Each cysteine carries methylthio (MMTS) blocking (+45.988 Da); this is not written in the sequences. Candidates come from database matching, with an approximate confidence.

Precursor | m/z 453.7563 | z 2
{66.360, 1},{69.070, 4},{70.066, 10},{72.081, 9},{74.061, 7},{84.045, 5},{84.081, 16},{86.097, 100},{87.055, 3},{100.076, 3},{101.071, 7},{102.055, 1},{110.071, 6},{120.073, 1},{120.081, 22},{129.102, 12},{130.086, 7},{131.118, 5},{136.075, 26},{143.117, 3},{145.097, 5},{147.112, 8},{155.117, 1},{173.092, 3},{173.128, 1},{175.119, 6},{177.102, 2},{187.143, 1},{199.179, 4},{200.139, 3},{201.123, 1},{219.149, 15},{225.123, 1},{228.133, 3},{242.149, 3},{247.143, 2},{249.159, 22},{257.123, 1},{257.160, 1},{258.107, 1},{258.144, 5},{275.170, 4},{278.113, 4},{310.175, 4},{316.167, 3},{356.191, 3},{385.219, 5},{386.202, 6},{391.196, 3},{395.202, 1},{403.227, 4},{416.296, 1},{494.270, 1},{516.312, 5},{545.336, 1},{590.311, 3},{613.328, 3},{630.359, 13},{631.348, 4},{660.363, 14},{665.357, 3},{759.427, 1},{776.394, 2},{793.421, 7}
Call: IYNIQQK - 99%
Mods: none; Formula: C41H67N11O12; Cleavages seen: 6 of 6; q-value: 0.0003; Protein match: Homothallic switching endonuclease (HO, P09932); Residues: 47-53; Species: Saccharomyces cerevisiae; Order not shown by the fragments: none
Peak labels:
m/z 147.112: y1
m/z 275.170: y2
m/z 403.227: y3
m/z 516.312: y4
m/z 630.359: y5
m/z 793.421: y6
m/z 391.196: b3
m/z 129.102: y1-H2O
m/z 130.086: y1-NH3
m/z 257.160: y2-H2O
m/z 258.144: y2-NH3
m/z 385.219: y3-H2O
m/z 386.202: y3-NH3
m/z 613.328: y5-NH3
m/z 776.394: y6-NH3
m/z 249.159: a2
m/z 200.139: int(NI-CO)
m/z 228.133: int(NI)
m/z 242.149: int(IQ)
m/z 257.123: int(QQ)
m/z 278.113: int(YN)
m/z 356.191: int(NIQ)
m/z 84.045: immonium Q-NH3
m/z 84.081: immonium K-NH3
m/z 86.097: immonium L/I
m/z 87.055: immonium N
m/z 101.071: immonium Q
m/z 136.075: immonium Y

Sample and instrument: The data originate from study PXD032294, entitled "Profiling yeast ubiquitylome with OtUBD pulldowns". The sample is from Saccharomyces cerevisiae. Sample conditions: material: whole cell lysate, affinity pulldown eluate; medium: YPD; time: mid-exponential phase. Peptides were produced with trypsin as the protease. These spectra were measured on Q Exactive.